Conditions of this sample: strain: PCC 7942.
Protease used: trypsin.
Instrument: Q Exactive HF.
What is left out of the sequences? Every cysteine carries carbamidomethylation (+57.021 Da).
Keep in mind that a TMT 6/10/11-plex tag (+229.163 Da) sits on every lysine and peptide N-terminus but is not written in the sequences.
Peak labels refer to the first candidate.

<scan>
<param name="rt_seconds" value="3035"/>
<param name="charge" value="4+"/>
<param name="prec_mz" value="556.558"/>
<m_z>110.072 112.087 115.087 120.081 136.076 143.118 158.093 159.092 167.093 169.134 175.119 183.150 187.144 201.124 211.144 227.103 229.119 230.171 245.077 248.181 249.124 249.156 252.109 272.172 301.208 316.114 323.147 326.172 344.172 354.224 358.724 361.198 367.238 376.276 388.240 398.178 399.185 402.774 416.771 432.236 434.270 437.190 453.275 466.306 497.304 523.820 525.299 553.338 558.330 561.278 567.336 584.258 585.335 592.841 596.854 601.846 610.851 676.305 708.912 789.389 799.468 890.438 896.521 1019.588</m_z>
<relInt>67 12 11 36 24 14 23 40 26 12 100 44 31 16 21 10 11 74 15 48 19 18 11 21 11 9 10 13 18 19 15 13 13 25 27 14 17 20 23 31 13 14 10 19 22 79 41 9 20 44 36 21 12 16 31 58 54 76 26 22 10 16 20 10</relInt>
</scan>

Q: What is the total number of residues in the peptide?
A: 17 residues in total.

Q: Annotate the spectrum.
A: 175.119 is y1 +R; 361.198 is y2 +W; 432.236 is y3 +A; 561.278 is y4 +E; 676.305 is y5 +D; 789.389 is y6 +I; 890.438 is y7 +T; 367.238 is b4++; 416.771 is b5++ +V; 466.306 is b6++ +V; 523.820 is b7++ +D; 567.336 is b8++ +S; 610.851 is b9++ +S; 158.093 is y1-NH3; 344.172 is y2-NH3; 358.724 is b4-NH3++; 558.330 is b8-H2O++; 601.846 is b9-H2O++; 708.912 is b11-H2O++; 201.124 is int SL; 229.119 is int ID; 245.077 is int DE; 316.114 is int DEA; 110.072 is imm(H); 112.087 is imm(R-NH3); 159.092 is imm(W); 230.171 is cleaved tag

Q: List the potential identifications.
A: LRPHVVDSSLTIDEAWR
Posterior probability: 0.99